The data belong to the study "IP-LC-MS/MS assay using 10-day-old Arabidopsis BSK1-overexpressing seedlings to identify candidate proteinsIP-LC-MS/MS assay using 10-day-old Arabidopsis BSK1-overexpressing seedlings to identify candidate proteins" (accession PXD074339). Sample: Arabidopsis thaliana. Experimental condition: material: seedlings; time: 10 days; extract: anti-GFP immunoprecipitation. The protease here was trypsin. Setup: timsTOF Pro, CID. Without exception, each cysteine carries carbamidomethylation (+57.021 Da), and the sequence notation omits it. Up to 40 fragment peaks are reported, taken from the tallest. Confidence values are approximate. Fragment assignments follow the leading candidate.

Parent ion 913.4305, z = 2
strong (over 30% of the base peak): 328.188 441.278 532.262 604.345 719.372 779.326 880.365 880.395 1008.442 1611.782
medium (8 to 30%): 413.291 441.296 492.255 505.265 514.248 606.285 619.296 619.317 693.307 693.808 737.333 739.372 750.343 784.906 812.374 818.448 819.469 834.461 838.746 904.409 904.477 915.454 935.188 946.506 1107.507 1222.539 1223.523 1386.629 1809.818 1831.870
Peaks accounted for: {"532.262": "y4", "619.296": "y5", "779.326": "y6", "1008.442": "y8", "1107.507": "y9", "1222.539": "y10", "693.307": "y11²⁺", "1611.782": "y13", "328.188": "b3", "441.278": "b4", "604.345": "b5", "719.372": "b6", "818.448": "b7", "946.506": "b8", "693.808": "y11²⁺ M+1"}
Ranked matches:
1. DVLLYDVQTCSPCQK | 99%
Mods: only the fixed ones
Calculated mass: 1824.8386 Da
Precursor mass error: +4.3 ppm
Matched intensity: 58%
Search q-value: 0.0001
Neutral mass: 1824.846 Da
Order not fixed by the main ion series: D1-V2, P12-K15